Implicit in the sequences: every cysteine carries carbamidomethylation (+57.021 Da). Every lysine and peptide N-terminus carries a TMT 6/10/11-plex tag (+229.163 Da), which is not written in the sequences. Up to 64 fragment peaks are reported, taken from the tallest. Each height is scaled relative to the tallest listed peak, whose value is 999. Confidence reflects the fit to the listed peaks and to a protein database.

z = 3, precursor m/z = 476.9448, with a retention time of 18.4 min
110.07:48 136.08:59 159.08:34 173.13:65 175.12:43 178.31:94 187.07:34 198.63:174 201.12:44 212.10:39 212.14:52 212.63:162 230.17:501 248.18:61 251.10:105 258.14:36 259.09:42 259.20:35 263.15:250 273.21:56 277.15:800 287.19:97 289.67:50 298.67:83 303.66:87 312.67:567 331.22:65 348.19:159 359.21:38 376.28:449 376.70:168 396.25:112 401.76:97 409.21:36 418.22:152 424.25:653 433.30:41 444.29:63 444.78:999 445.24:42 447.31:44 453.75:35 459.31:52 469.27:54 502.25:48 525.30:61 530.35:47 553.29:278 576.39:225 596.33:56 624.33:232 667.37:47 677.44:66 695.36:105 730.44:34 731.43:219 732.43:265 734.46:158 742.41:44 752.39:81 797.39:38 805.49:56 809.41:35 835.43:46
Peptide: GHEAAGTVTK, probability 99%
Modified residues: only the fixed ones | Elemental formula: C56[13C]8H107N15[15N]2O19 | Cleavages seen: 8 of 9 | Protein match: Sorbitol dehydrogenase (Sord, Q64442) | Precursor neutral mass: 1427.813 Da
Peak identities: imm(H) = 110.07 | int(GT) = 159.08 | int(TV-CO) = 173.13 | int(TV) = 201.12 | b(2)++ = 212.63 | whole tag = 230.17 | int(GTV) = 258.14 | a(1) = 259.20 | b(3)++ = 277.15 | b(1) = 287.19 | b(4)-H2O++ = 303.66 | b(4)++ = 312.67 | b(5)++ = 348.19 | y(1) = 376.28 | b(6)++ = 376.70 | a(2) = 396.25 | b(7)-H2O++ = 418.22 | b(2) = 424.25 | y(2)-H2O = 459.31 | a(3) = 525.30 | b(3) = 553.29 | y(3) = 576.39 | a(4) = 596.33 | b(4) = 624.33 | a(5) = 667.37 | y(4) = 677.44 | b(5) = 695.36 | y(5) = 734.46 | b(6) = 752.39 | y(6) = 805.49 | b(7)-H2O = 835.43

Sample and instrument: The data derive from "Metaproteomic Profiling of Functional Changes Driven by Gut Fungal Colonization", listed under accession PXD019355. Biological source: Mus musculus. Sample details: material: jejunal tissue. The proteins underwent trypsin digestion. Which instrument and fragmentation? Orbitrap Fusion Lumos and HCD.